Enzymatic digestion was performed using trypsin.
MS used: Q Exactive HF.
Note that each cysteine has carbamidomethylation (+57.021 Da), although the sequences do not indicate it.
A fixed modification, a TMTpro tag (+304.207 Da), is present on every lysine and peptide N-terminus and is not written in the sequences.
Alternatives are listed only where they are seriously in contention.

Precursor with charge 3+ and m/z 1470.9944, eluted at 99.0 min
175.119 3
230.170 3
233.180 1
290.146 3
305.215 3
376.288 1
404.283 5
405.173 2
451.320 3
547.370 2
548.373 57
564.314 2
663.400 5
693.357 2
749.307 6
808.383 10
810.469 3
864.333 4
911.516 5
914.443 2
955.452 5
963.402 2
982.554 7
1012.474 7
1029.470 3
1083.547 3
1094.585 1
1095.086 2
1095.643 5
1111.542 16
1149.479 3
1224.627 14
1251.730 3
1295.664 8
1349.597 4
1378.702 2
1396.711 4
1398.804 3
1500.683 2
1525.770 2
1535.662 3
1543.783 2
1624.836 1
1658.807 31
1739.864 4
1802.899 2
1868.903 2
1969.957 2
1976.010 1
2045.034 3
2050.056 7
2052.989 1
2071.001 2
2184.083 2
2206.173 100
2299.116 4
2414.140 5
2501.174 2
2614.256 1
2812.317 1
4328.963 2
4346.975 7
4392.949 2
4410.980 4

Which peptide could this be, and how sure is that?
TETYDDYKDETTIDDSIM(ox)DADSLWVDTQDDDR [0.99]

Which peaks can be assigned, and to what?
749.307 y6 | 2414.140 b15 | 1739.864 b9 | 4410.980 parent | 1349.597 y11 | 2299.116 b14 | 864.333 y7 | 1083.547 b13-H2O++ | 1535.662 y13 | 1029.470 b6 | 305.215 cleaved tag | 290.146 y2 | 1149.479 y9 | 175.119 y1 | 963.402 y8 | 914.443 b5 | 2501.174 b16 | 2071.001 b12 | 2184.083 b13 | 1868.903 b10 | 405.173 y3 | 1969.957 b11 | 1624.836 b8 | 2812.317 b19-CH4SO | 2052.989 b12-H2O | 2614.256 b17

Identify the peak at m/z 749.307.
The identity of the m/z 749.307 peak is y6: the last 6 residues (TQDDDR), charge 1+.